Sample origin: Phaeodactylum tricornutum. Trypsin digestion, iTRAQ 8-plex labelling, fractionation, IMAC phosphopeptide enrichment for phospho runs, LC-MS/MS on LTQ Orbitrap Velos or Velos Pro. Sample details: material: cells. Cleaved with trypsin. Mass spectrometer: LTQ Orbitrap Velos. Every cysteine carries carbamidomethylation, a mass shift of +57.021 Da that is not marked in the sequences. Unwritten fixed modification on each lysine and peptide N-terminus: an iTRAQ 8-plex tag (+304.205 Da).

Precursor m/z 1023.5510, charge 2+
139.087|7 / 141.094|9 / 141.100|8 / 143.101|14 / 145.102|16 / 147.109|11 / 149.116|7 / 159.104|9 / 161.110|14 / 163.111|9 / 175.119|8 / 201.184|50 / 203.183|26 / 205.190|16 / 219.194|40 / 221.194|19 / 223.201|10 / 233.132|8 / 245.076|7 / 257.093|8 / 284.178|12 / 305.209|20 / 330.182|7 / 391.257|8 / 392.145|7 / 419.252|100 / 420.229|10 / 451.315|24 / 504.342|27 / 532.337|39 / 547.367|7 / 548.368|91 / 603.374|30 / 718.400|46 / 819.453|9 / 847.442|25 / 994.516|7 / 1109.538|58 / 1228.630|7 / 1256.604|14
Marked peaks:
451.315  y1+
548.368  y2+
419.252  b1+
532.337  b2+
603.374  b3+
718.400  b4+
847.442  b5+
994.516  b6+
1109.538  b7+
1256.604  b8+
391.257  a1+
504.342  a2+
819.453  a5+
245.076  DE internal
392.145  DEF internal
305.209  cleaved tag
Leading candidate: NLADEFDFLEPK - 0.99
Mods: only the fixed ones | Molecular formula: C80[13C]14H144N20[15N]2O28 | Theoretical neutral mass: 2045.0931 Da | Bond coverage: 10 of 11 | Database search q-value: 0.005 | Protein: Calreticulin (PHATRDRAFT_41172, B7GDH4) | Position in protein: 202-213 | Species: Phaeodactylum tricornutum